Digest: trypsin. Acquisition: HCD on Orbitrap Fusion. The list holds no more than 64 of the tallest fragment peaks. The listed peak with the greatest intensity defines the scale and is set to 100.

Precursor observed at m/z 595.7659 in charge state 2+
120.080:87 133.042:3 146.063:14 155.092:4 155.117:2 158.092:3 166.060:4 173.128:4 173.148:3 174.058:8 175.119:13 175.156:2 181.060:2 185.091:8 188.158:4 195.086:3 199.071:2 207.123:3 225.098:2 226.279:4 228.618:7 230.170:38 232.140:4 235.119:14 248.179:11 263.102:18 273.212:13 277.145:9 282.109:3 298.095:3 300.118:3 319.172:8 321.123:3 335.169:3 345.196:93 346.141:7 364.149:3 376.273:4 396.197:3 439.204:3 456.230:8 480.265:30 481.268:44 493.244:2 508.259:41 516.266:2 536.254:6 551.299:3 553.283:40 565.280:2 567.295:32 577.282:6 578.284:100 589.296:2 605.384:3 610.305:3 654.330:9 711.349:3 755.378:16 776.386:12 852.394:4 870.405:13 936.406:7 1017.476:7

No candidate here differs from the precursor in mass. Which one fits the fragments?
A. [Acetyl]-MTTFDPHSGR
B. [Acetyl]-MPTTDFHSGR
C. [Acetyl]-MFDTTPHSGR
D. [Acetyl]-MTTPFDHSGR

C. The b and y ions that match come to 8 for A, 6 for B, 12 for C and 6 for D.

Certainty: confident
Peaks accounted for:
ion	m/z
imm. F	120.08
a1	146.06
y1-NH3	158.09
b1	174.06
y1	175.12
y2	232.14
y5²⁺	277.15
y3	319.17
b2	321.12
FDT-H2O internal	346.14
FDT internal	364.15
y4-NH3	439.20
y4	456.23
y5-NH3	536.25
y5	553.28
y6	654.33
y7	755.38
y8-H2O	852.39
y8	870.41
y9	1017.48